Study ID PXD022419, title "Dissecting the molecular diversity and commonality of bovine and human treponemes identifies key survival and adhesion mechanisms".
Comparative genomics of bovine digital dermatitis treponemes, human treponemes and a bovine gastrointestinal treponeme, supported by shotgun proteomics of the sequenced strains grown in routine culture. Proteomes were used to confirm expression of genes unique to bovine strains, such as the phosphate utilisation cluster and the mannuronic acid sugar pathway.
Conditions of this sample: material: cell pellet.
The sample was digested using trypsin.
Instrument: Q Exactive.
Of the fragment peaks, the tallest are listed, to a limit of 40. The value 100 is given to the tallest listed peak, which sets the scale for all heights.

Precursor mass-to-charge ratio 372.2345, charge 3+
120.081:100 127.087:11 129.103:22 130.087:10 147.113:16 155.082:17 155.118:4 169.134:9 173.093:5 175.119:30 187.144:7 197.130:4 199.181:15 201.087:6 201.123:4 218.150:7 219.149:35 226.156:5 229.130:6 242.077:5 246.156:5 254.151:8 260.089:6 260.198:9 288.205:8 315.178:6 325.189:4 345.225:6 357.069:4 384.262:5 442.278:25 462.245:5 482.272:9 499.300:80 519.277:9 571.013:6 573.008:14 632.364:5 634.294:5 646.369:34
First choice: KIAAVTAELAK (90%)
Modified residues: none
Chemical formula: C50H91N13O15
Calculated monoisotopic mass: 1113.6758 Da
Mass error: +5.3 ppm
Backbone bonds with an ion: 4 of 10
From protein: Chaperone protein ClpB (clpB, A0AA87TF51)
Position in protein: 512-522
Observed mass: 1113.682 Da
Peak assignments: 129.103 (y1-18) | 130.087 (y1-17) | 147.113 (y1) | 201.123 (y2-17) | 218.150 (y2) | 384.262 (b4) | 632.364 (y6)
Likely also present: VFGPVAR [z=2] - 175.119 (y1) | 246.156 (y2) | 345.225 (y3) | 442.278 (y4) | 499.300 (y5) | 646.369 (y6)